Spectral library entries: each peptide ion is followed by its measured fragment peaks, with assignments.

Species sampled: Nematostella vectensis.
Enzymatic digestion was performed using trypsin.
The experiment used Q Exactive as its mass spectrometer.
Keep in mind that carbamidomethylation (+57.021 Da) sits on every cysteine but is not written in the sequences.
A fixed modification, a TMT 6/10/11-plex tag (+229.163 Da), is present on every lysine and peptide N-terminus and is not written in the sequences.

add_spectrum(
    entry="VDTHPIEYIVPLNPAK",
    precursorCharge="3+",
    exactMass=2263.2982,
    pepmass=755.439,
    peaks=[(110.071, 6, "immonium H"), (136.075, 3, "immonium Y"), (175.118, 2), (176.159, 2), (183.148, 25, "internal-PI-CO"), (197.128, 2, "internal-VP"), (211.143, 19, "internal-PI"), (212.102, 1, "internal-NP"), (230.169, 15, "tag ion"), (239.113, 1, "internal-TH"), (248.180, 1), (249.159, 1), (272.685, 4, "y3(2+)"), (293.112, 2, "internal-EY"), (312.679, 4), (325.186, 11, "internal-PLN"), (329.237, 2, "b1"), (340.185, 15, "internal-PIE"), (376.274, 20, "y1"), (387.235, 2), (406.196, 2, "internal-IEY"), (432.257, 2), (434.774, 3, "y6(2+)"), (444.264, 16, "b2"), (446.254, 1), (447.311, 7, "y2"), (475.253, 3), (501.286, 1), (503.248, 8, "internal-PIEY"), (510.776, 4), (526.353, 2, "y3-H2O"), (527.300, 2, "b3-H2O"), (543.360, 4), (544.364, 55, "y3"), (545.312, 8, "b3"), (569.804, 1), (578.288, 2), (592.308, 3), (638.342, 2), (641.381, 2, "y4-NH3"), (654.375, 17, "a4"), (658.406, 23, "y4"), (664.361, 3, "b4-H2O"), (669.375, 2), (681.365, 2), (682.369, 67, "b4"), (698.881, 1, "b10(2+)"), (741.355, 1), (771.489, 6, "y5"), (779.422, 9, "b5"), (782.458, 5), (851.515, 2, "y6-NH3"), (864.511, 37, "a6"), (867.540, 2), (868.541, 46, "y6"), (892.506, 24, "b6"), (967.609, 6, "y7"), (993.553, 9, "a7"), (1021.548, 100, "b7"), (1156.615, 24, "a8"), (1184.610, 62, "b8"), (1269.698, 7, "a9"), (1297.694, 11, "b9"), (1396.761, 3, "b10")]
)
Reliability: firm, 99%

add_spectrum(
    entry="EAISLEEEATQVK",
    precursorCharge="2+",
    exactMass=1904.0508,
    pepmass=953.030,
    peaks=[(101.071, 4, "immonium Q"), (102.055, 4, "immonium E"), (140.047, 7), (158.135, 7), (175.118, 9), (176.159, 20), (188.159, 10), (230.169, 100, "tag ion"), (248.180, 5), (259.091, 4, "internal-EE"), (331.216, 22, "a1"), (359.211, 62, "b1"), (376.274, 87, "y1"), (402.253, 20, "a2"), (430.248, 82, "b2"), (436.749, 5), (475.342, 37, "y2"), (501.270, 4), (515.337, 21, "a3"), (543.331, 75, "b3"), (586.374, 8, "y3-NH3"), (602.369, 4, "a4"), (603.400, 27, "y3"), (612.353, 11, "b4-H2O"), (630.363, 45, "b4"), (704.446, 29, "y4"), (715.454, 7, "a5"), (725.435, 14, "b5-H2O"), (743.446, 28, "b5"), (775.483, 34, "y5"), (844.491, 5, "a6"), (872.488, 35, "b6"), (904.526, 22, "y6"), (910.484, 4), (931.018, 4), (936.465, 4), (973.537, 4, "a7"), (1001.530, 28, "b7"), (1015.559, 5, "y7-H2O"), (1033.568, 24, "y7"), (1102.573, 6, "a8"), (1130.573, 37, "b8"), (1144.604, 5, "y8-H2O"), (1162.609, 36, "y8"), (1201.610, 21, "b9"), (1258.632, 4), (1275.694, 18, "y9"), (1284.643, 10, "b10-H2O"), (1302.655, 14, "b10"), (1319.685, 4), (1344.707, 4, "y10-H2O"), (1362.724, 50, "y10"), (1402.716, 4, "a11"), (1412.707, 10, "b11-H2O"), (1430.713, 18, "b11"), (1475.809, 16, "y11"), (1529.780, 16, "b12"), (1546.848, 18, "y12"), (1675.889, 11), (1729.905, 13), (1746.923, 21), (1747.922, 81), (1841.996, 4), (1887.037, 39)]
)
Reliability: firm, 99%

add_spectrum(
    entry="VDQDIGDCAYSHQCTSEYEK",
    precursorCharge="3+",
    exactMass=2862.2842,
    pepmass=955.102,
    peaks=[(110.071, 100, "immonium H"), (133.043, 13, "immonium C(cam)"), (136.075, 37, "immonium Y"), (155.092, 9), (171.076, 4), (176.159, 8), (179.092, 5), (188.159, 5), (197.103, 12, "internal-SH-CO"), (207.087, 4, "internal-SH-H2O"), (225.098, 17, "internal-SH"), (230.170, 51, "tag ion"), (242.076, 6), (249.097, 4), (266.124, 13, "internal-HQ"), (299.134, 4), (301.243, 12, "a1"), (329.238, 14, "b1"), (333.085, 3, "internal-GDC"), (353.156, 7, "internal-SHQ"), (376.275, 37, "y1"), (444.264, 35, "b2"), (505.317, 20, "y2"), (515.291, 3), (529.317, 4), (572.322, 7, "b3"), (668.380, 28, "y3"), (687.349, 52, "b4"), (741.884, 5), (772.438, 5, "a5"), (797.421, 11, "y4"), (800.433, 31, "b5"), (857.454, 10, "b6"), (884.453, 22, "y5"), (949.096, 3, "prec-H2O(3+)"), (972.481, 33, "b7"), (985.502, 21, "y6"), (1041.503, 9), (1085.529, 5), (1112.540, 7), (1132.511, 12, "b8"), (1145.531, 34, "y7"), (1175.555, 3, "a9"), (1203.549, 20, "b9"), (1255.579, 9, "y8-H2O"), (1256.566, 10, "y8-NH3"), (1273.590, 19, "y8"), (1312.690, 18), (1338.616, 4, "a10"), (1366.611, 14, "b10"), (1375.607, 4), (1410.648, 20, "y9"), (1435.633, 9, "b11-H2O"), (1453.645, 14, "b11"), (1497.680, 11, "y10"), (1562.705, 6, "a12"), (1572.690, 6, "b12-H2O"), (1590.703, 6, "b12"), (1607.727, 11), (1660.743, 4, "y11"), (1718.759, 12, "b13"), (1891.810, 4, "y13"), (2706.156, 5), (2846.264, 7)]
)
Reliability: firm, 99%

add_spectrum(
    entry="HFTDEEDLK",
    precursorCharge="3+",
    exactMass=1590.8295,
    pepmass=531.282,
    peaks=[(102.055, 33, "immonium E"), (110.071, 12, "immonium H"), (120.080, 53, "immonium F"), (158.092, 3), (173.149, 3), (175.118, 14), (176.159, 11), (181.060, 3), (188.159, 3), (196.117, 8), (199.070, 4, "internal-TD-H2O"), (201.122, 10), (217.081, 14, "internal-TD"), (227.065, 4, "internal-DE-H2O"), (230.169, 58, "tag ion"), (241.081, 7, "internal-EE-H2O"), (243.654, 3), (245.075, 13, "internal-DE"), (248.179, 18), (259.091, 4, "internal-EE"), (339.232, 13, "a1"), (345.223, 13), (356.107, 5, "internal-DEE-H2O"), (359.211, 4), (366.223, 3), (367.227, 82, "b1"), (374.117, 3, "internal-DEE"), (375.271, 4), (376.274, 100, "y1"), (394.225, 4), (423.224, 13, "y5-NH3(2+)"), (485.725, 3, "b6-H2O(2+)"), (486.300, 6, "a2"), (489.357, 55, "y2"), (499.342, 23), (510.330, 8), (514.265, 4), (514.298, 28, "b2"), (552.244, 3, "b7(2+)"), (569.336, 13), (571.316, 3), (587.348, 5, "a3"), (597.331, 21, "b3-H2O"), (604.383, 40, "y3"), (615.341, 28, "b3"), (640.373, 6), (686.342, 7), (712.358, 28, "b4-H2O"), (715.415, 8, "y4-H2O"), (717.336, 9), (730.368, 87, "b4"), (733.425, 12, "y4"), (774.357, 5), (831.416, 11, "a5"), (841.402, 6, "b5-H2O"), (844.457, 5, "y5-H2O"), (859.409, 25, "b5"), (862.469, 4, "y5"), (903.420, 3), (942.446, 4), (977.498, 4, "y6"), (988.450, 5, "b6"), (1103.475, 7, "b7"), (1434.846, 3)]
)
Reliability: firm, 99%

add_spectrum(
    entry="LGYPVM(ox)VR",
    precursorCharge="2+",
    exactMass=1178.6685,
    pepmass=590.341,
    peaks=[(102.055, 1), (110.071, 9), (112.087, 3, "immonium R-NH3"), (115.086, 2), (116.070, 2), (120.081, 3), (133.043, 1), (136.075, 3, "immonium Y"), (142.097, 1), (158.092, 4, "y1-NH3"), (158.135, 2), (169.133, 1), (175.118, 19, "y1"), (176.159, 5), (188.159, 4), (229.166, 1), (230.128, 4), (230.169, 33, "tag ion"), (246.133, 1), (248.180, 8), (257.160, 2, "y2-NH3"), (274.186, 2, "y2"), (280.164, 2), (290.157, 1), (299.179, 2), (315.258, 6, "a1"), (340.197, 3), (343.253, 7, "b1"), (346.148, 1), (349.243, 1), (376.274, 6), (377.237, 3), (400.274, 4, "b2"), (413.249, 1), (535.342, 7, "a3"), (536.316, 2), (537.317, 4), (543.333, 1), (551.332, 1), (553.343, 3, "y5-CH4SO"), (563.337, 17, "b3"), (582.827, 3), (617.346, 1, "y5"), (660.388, 6, "b4"), (731.462, 9, "a5"), (759.458, 8, "b5"), (773.427, 7, "y7-CH4SO"), (803.477, 1), (804.437, 1), (837.431, 1, "y7"), (842.493, 5, "b6-CH4SO"), (886.510, 4), (906.489, 1, "b6"), (940.520, 1), (941.558, 1, "b7-CH4SO"), (950.601, 2), (957.547, 10), (958.545, 22), (1021.575, 3), (1115.673, 100), (1161.675, 2)]
)
Reliability: firm, 99%

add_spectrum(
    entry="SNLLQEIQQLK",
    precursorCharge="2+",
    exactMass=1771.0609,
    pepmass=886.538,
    peaks=[(100.103, 4), (101.071, 7, "immonium Q"), (110.071, 11), (120.081, 5), (136.075, 2), (158.136, 6), (175.119, 4), (176.159, 20), (183.149, 3), (188.159, 11), (228.134, 2, "internal-NL"), (229.166, 4), (230.169, 100, "tag ion"), (242.149, 5, "internal-LQ"), (248.180, 3), (257.123, 3, "internal-QQ"), (289.206, 7, "a1"), (317.201, 21, "b1"), (334.228, 3), (345.196, 2), (353.180, 2), (370.207, 3, "internal-IQQ"), (375.271, 2), (376.275, 67, "y1"), (403.249, 6, "a2"), (431.244, 39, "b2"), (447.312, 3), (489.358, 32, "y2"), (516.333, 29, "a3"), (544.328, 49, "b3"), (600.390, 5, "y3-NH3"), (617.416, 22, "y3"), (629.416, 7, "a4"), (638.334, 2), (657.411, 38, "b4"), (674.438, 4), (727.463, 3, "y4-H2O"), (728.448, 9), (745.474, 25, "y4"), (757.475, 5, "a5"), (785.469, 28, "b5"), (858.559, 19, "y5"), (877.530, 10, "prec-H2O(2+)"), (914.511, 47, "b6"), (969.589, 2, "y6-H2O"), (987.601, 16, "y6"), (999.601, 4, "a7"), (1027.595, 21, "b7"), (1044.622, 2), (1098.633, 6, "y7-NH3"), (1115.659, 20, "y7"), (1155.653, 14, "b8"), (1172.680, 4), (1228.743, 13, "y8"), (1283.711, 12, "b9"), (1341.826, 4, "y9"), (1396.795, 6, "b10"), (1455.868, 4, "y10"), (1542.904, 6), (1596.920, 5), (1613.941, 10), (1614.938, 39), (1683.850, 3), (1755.036, 32)]
)
Reliability: firm, 99%